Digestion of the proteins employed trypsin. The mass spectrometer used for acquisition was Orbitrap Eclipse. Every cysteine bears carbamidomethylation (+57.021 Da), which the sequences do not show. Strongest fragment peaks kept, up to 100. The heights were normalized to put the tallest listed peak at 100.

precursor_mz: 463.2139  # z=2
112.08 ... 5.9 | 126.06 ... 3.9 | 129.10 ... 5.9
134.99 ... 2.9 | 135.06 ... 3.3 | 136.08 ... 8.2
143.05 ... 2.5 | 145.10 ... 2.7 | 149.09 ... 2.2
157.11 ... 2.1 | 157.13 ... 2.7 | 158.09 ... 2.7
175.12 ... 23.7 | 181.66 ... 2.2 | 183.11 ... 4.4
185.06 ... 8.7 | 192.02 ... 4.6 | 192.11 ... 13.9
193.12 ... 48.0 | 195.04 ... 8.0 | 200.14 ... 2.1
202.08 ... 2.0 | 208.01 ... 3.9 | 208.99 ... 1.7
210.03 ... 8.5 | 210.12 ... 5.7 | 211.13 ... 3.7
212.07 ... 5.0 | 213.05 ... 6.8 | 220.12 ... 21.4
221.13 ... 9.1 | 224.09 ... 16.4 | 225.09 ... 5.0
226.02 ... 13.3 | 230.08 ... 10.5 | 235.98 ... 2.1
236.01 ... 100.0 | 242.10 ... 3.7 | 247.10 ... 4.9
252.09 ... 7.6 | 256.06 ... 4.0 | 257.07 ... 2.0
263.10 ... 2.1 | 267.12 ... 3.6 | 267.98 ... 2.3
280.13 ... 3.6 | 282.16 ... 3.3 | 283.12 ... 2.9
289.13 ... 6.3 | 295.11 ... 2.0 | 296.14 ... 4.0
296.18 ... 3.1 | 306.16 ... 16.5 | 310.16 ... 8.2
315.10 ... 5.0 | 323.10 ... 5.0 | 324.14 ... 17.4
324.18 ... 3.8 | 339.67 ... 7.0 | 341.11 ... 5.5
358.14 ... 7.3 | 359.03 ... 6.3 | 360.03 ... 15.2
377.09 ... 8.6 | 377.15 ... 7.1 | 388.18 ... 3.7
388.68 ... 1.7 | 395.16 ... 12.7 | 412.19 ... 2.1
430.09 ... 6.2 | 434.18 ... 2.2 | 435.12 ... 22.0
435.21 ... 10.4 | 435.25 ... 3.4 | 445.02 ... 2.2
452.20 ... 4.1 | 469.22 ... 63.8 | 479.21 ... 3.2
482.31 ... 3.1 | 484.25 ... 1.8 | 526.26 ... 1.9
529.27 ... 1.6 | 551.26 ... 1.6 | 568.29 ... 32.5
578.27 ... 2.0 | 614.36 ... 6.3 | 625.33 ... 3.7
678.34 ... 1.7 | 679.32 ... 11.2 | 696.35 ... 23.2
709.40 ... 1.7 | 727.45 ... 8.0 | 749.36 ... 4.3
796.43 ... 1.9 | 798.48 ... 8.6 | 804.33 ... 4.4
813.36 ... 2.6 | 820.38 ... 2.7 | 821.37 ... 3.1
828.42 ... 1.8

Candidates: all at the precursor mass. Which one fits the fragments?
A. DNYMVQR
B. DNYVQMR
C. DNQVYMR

(C)
The b and y ions that match come to 3 for A, 4 for B and 7 for C.

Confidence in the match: near certain
Interpreted peaks:
ion	m/z
y3	469.22
y4	568.29
y1	175.12
y5	696.35
y2	306.16
y5-NH3	679.32
b2	230.08
imm(Y)	136.08
b3	358.14
b2-NH3	213.05
y2-NH3	289.13
b3-NH3	341.11
b2-H2O	212.07
y3-NH3	452.20
y1-NH3	158.09
y1-H2O	157.11
a2	202.08
y4-NH3	551.26